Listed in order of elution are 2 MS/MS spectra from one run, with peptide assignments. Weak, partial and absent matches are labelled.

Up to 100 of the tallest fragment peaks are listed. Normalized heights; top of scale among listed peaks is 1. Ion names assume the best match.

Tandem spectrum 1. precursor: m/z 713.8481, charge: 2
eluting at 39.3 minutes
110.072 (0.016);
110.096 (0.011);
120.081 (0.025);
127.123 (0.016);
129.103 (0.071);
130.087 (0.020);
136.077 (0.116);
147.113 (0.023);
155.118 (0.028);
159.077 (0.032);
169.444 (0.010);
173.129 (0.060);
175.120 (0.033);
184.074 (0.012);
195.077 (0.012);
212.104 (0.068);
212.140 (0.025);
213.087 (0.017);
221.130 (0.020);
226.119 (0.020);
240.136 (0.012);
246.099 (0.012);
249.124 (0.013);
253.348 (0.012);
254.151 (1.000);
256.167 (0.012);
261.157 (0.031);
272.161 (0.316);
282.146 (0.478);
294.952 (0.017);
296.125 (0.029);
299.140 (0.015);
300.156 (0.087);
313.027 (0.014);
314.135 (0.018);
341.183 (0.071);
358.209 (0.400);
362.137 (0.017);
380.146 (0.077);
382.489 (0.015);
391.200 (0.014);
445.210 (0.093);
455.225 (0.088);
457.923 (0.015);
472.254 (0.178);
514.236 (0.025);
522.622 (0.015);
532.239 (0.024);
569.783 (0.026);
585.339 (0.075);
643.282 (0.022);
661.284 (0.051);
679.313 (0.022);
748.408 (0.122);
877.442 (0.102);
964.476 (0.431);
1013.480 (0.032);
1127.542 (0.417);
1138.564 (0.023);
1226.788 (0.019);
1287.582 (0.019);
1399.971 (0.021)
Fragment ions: 129.103 -> y(1)-H2O; 130.087 -> y(1)-NH3; 136.077 -> imm Y; 147.113 -> y(1); 159.077 -> a(2); 212.104 -> int NP; 261.157 -> y(2); 272.161 -> a(3); 282.146 -> b(3)-H2O; 300.156 -> b(3); 341.183 -> y(3)-NH3; 358.209 -> y(3); 362.137 -> int YSE-H2O; 380.146 -> int YSE; 391.200 -> int YLN; 445.210 -> b(4)-H2O; 455.225 -> y(4)-NH3; 472.254 -> y(4); 532.239 -> b(5)-H2O; 585.339 -> y(5); 661.284 -> b(6)-H2O; 748.408 -> y(6); 877.442 -> y(7); 964.476 -> y(8); 1127.542 -> y(9)
Sequence: [Acetyl]-GSLYSEYLNPNK
Confidence: very high, 99%

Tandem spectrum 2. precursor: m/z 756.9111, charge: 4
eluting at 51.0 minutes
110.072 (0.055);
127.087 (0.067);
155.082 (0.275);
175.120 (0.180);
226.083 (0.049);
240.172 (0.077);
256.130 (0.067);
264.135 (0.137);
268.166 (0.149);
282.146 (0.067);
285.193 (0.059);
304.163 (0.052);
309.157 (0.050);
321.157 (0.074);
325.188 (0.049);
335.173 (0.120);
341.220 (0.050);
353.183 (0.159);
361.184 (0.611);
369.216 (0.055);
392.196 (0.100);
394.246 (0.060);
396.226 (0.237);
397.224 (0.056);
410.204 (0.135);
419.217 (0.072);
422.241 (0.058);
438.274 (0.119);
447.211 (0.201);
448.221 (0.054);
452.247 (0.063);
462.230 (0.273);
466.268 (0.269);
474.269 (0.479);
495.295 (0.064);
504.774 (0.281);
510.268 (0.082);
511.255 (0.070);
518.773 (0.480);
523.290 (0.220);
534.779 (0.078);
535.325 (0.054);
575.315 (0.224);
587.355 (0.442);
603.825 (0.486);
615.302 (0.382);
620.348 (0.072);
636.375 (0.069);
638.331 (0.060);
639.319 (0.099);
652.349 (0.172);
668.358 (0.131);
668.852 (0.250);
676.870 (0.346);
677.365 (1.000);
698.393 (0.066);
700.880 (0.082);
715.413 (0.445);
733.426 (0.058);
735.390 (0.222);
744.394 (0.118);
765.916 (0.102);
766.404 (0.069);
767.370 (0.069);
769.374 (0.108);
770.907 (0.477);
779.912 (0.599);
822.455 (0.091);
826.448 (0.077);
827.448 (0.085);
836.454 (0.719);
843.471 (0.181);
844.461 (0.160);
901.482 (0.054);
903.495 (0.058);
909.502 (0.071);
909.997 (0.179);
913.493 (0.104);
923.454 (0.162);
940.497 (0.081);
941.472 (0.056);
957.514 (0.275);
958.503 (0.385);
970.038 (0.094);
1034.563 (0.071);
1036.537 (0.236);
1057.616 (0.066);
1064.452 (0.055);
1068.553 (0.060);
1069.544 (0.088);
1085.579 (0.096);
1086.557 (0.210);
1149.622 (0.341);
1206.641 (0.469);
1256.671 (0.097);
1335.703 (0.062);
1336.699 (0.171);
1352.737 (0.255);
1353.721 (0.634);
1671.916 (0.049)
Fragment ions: 110.072 -> imm H; 155.082 -> b(2)-H2O; 175.120 -> y(1); 256.130 -> int PSA; 264.135 -> int PPS-H2O; 268.166 -> int PGL; 282.146 -> int PPS; 304.163 -> y(2); 309.157 -> int PGPG; 325.188 -> int GPGL; 341.220 -> int GLLG; 353.183 -> int PPSA; 361.184 -> y(3); 369.216 -> int PSAI; 396.226 -> int PGLQ; 419.217 -> a(4); 422.241 -> y(7)++; 438.274 -> int PGLLG; 447.211 -> b(4); 462.230 -> b(10)++; 466.268 -> int PPSAI; 474.269 -> y(4); 511.255 -> int PGLQN[Deamidated]; 518.773 -> b(11)++; 523.290 -> int PSAIPG; 534.779 -> y(9)-H2O++; 535.325 -> int PGPGLL; 575.315 -> b(12)++; 587.355 -> y(5); 603.825 -> b(13)++; 615.302 -> b(6); 652.349 -> b(14)++; 668.358 -> y(12)-H2O++; 668.852 -> y(12)-NH3++; 677.365 -> y(12)++; 698.393 -> y(6)-NH3; 700.880 -> b(15)++; 715.413 -> y(6); 735.390 -> b(16)-H2O++; 744.394 -> b(16)++; 769.374 -> b(8); 770.907 -> b(17)-H2O++; 779.912 -> b(17)++; 826.448 -> y(7)-NH3; 827.448 -> b(18)-H2O++; 836.454 -> b(18)++; 843.471 -> y(7); 901.482 -> y(17)-NH3++; 909.997 -> y(17)++; 913.493 -> b(20)++; 923.454 -> b(10); 940.497 -> y(8)-H2O; 941.472 -> y(8)-NH3; 958.503 -> y(8); 970.038 -> b(21)++; 1036.537 -> b(11); 1068.553 -> y(9)-H2O; 1086.557 -> y(9); 1149.622 -> b(12); 1206.641 -> b(13); 1256.671 -> y(11); 1335.703 -> y(12)-H2O; 1336.699 -> y(12)-NH3; 1353.721 -> y(12); 1671.916 -> b(18)
Sequence: ATHHPAPGPGLLGPPSAIPGLQN[Deamidated]QQLLGER
Confidence: moderate, 75%
Competing matches: ATHHPAPGPGLLGPPSAIPGLQ[Deamidated]NQQLLGER [very low, 15%]; ATHHPAPGPGLLGPPSAIPGLQNQ[Deamidated]QLLGER [very low, 5%]

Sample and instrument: organism=Homo sapiens. The digesting enzyme was trypsin. Frag. method: HCD.